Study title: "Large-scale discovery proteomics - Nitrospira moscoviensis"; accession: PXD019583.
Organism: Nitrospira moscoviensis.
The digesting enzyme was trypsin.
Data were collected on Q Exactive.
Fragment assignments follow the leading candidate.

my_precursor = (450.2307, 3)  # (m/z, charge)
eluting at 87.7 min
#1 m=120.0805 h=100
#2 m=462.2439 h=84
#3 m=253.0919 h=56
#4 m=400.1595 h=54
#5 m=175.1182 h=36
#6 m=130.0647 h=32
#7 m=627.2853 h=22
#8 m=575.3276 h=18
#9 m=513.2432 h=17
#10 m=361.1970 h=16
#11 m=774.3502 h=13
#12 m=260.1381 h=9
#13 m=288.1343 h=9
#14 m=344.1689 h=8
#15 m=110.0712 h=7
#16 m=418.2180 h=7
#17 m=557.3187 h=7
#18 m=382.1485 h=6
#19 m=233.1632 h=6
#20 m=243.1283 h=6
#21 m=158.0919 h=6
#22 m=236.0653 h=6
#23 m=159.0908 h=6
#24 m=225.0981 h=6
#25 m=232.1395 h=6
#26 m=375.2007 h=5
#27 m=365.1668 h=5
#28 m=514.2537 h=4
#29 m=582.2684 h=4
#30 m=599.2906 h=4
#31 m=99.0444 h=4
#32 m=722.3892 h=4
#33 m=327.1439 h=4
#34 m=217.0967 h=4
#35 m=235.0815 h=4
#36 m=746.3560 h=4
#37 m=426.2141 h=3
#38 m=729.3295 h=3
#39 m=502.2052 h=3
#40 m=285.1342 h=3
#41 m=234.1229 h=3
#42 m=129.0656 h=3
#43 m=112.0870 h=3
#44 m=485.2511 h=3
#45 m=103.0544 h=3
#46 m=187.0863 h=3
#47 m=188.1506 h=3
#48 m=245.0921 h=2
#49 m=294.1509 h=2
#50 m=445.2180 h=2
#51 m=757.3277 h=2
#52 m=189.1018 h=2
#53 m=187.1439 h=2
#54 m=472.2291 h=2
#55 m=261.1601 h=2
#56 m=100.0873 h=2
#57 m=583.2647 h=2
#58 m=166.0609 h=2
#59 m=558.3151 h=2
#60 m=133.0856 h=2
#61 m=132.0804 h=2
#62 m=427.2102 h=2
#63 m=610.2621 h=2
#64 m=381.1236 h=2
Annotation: 175.1182 = y1 +R | 361.1970 = y2 +W | 462.2439 = y3 +T | 575.3276 = y4 +L | 722.3892 = y5 +F | 253.0919 = b2 +DH | 400.1595 = b3 +F | 513.2432 = b4 +L | 627.2853 = b5 +N | 774.3502 = b6 +F | 158.0919 = y1-NH3 | 344.1689 = y2-NH3 | 445.2180 = y3-NH3 | 557.3187 = y4-H2O | 235.0815 = b2-H2O | 382.1485 = b3-H2O | 610.2621 = b5-NH3 | 757.3277 = b6-NH3 | 225.0981 = a2 | 485.2511 = a4 | 599.2906 = a5 | 746.3560 = a6 | 233.1632 = internal-FL-CO | 260.1381 = internal-TW-CO | 261.1601 = internal-FL | 285.1342 = internal-HF | 288.1343 = internal-TW | 375.2007 = internal-FLN | 110.0712 = H immonium | 112.0870 = R-NH3 immonium | 120.0805 = F immonium | 159.0908 = W immonium
Shortlist:
  DHFLNFLTWR - 99%
PTMs: none
Molecular formula: C65H89N17O15
Theoretical neutral mass: 1347.6724 Da
Matched intensity: 80%
Backbone bonds with an ion: 8 of 9
Taxon: Nitrospira moscoviensis
Stretches of unproven order: D1-H2